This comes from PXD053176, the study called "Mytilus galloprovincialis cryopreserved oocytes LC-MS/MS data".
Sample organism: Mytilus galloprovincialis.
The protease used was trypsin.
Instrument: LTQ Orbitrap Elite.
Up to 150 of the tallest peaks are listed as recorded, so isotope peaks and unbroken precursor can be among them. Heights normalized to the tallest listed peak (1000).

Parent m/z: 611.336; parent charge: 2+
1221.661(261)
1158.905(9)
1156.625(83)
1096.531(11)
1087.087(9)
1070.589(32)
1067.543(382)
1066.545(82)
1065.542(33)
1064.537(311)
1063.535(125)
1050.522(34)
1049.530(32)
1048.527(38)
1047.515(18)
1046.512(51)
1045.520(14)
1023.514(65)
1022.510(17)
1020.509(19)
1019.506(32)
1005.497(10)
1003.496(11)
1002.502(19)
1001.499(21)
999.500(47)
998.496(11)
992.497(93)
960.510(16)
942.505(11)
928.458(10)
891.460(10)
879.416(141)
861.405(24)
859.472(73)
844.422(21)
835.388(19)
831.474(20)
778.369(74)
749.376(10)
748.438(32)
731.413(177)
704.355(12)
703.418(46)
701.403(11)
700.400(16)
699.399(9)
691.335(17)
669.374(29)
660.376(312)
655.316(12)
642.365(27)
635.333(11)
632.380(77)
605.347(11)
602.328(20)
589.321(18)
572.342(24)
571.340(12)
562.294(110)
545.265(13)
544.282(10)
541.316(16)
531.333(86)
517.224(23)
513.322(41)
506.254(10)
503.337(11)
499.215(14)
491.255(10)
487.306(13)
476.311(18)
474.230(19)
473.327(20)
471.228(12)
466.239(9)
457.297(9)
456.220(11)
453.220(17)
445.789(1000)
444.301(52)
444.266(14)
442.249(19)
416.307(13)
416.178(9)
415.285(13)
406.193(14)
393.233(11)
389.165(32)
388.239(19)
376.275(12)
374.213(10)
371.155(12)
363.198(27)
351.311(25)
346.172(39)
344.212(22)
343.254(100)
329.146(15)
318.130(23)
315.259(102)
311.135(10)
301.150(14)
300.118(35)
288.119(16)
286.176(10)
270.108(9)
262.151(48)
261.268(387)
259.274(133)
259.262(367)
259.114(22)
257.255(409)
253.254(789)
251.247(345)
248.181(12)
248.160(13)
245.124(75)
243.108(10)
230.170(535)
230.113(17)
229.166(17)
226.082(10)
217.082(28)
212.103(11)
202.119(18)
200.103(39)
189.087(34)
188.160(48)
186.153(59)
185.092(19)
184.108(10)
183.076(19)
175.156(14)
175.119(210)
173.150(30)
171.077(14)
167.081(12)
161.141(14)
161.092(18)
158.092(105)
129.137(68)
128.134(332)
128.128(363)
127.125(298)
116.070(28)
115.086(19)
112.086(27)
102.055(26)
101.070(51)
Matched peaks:
y1 175.12
y2 262.15
y3 363.20
y4 491.26
y5 562.29
y6 691.34
y6++ 346.17
y7 778.37
y8 879.42
b1 343.25
b2 444.30
b3 531.33
b4 660.38
b5 731.41
b6 859.47
b7 960.51
y1-NH3 158.09
y2-NH3 245.12
y4-NH3 474.23
y5-H2O 544.28
y5-NH3 545.27
y8-H2O 861.41
b3-H2O 513.32
b4-H2O 642.37
b7-H2O 942.51
a1 315.26
a2 416.31
a3 503.34
a4 632.38
a5 703.42
a6 831.47
parent-H2O++ 602.33
parent 1221.66
internal SEA-H2O 270.11
internal SEA 288.12
internal TSE-H2O 300.12
internal AQT 301.15
internal EAQ-H2O 311.14
internal TSE 318.13
internal EAQ 329.15
internal TSEA 389.17
internal SEAQ 416.18
immonium Q 101.07
immonium E 102.06
immonium R-NH3 112.09
whole tag 230.17
reporter ion 127.13
reporter ion 128.13
reporter ion 128.13
reporter ion 129.14
Suggested sequence: (+229.16)-LTSEAQTSR
Confidence: 99%
Lower-ranked matches: none in contention
Formula: C47[13C]4H89N14[15N]O19 | Share of listed intensity explained: 41% | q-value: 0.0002 | Residues the ladder does not order: none